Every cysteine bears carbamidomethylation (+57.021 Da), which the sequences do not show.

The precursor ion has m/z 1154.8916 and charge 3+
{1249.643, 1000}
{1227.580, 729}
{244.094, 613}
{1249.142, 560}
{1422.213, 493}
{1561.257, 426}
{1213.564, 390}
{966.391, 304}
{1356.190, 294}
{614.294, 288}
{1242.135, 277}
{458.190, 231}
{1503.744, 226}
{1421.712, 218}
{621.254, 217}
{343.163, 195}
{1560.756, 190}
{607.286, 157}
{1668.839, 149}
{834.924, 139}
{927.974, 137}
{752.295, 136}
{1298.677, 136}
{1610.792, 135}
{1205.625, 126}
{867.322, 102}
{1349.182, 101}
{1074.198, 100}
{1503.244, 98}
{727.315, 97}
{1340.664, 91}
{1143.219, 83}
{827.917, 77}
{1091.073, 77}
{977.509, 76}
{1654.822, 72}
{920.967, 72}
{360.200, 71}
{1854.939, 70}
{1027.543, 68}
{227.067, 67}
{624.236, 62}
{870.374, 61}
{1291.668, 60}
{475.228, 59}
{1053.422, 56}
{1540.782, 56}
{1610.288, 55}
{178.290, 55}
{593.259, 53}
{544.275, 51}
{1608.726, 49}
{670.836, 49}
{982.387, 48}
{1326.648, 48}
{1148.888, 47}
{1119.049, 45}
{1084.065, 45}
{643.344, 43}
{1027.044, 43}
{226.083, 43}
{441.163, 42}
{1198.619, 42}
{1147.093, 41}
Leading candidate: DQVDYMDVSTQQVVSVGASLIPFLE[Methyl]HDDANR
Confidence: 90%
Modifications: methylation on E25 | Calculated mass: 3461.6409 Da | Bonds covered: 20 of 30 | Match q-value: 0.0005 | Observed mass: 3461.653 Da
Interpreted peaks:
mz,ion
226.083,b2-18
227.067,b2-17
244.094,b2
343.163,b3
360.200,y3
441.163,b4-17
458.190,b4
475.228,y4
593.259,a5
614.294,y10^2
621.254,b5
670.836,y11^2
727.315,y6
752.295,b6
834.924,y15^2
867.322,b7
870.374,y7
927.974,y17^2
966.391,b8
977.509,y18^2
1027.044,y19^2
1027.543,y19^2 iso1
1053.422,b9
1091.073,y20^2
1148.888,p-18^3
1205.625,y22^2
1227.580,y10
1249.142,y23^2
1249.643,y23^2 iso1
1298.677,y24^2
1340.664,y11
1356.190,y25^2
1421.712,y26^2
1422.213,y26^2 iso1
1503.244,y27^2
1503.744,y27^2 iso1
1540.782,y13
1560.756,y28^2
1561.257,y28^2 iso1
1608.726,b14
1610.288,y29^2
1610.792,y29^2 iso1
1668.839,y15
1854.939,y17

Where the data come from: Organism: Escherichia coli. Proteins were cut into peptides with trypsin. MS2 spectra: HCD, acquired on Orbitrap Fusion Lumos.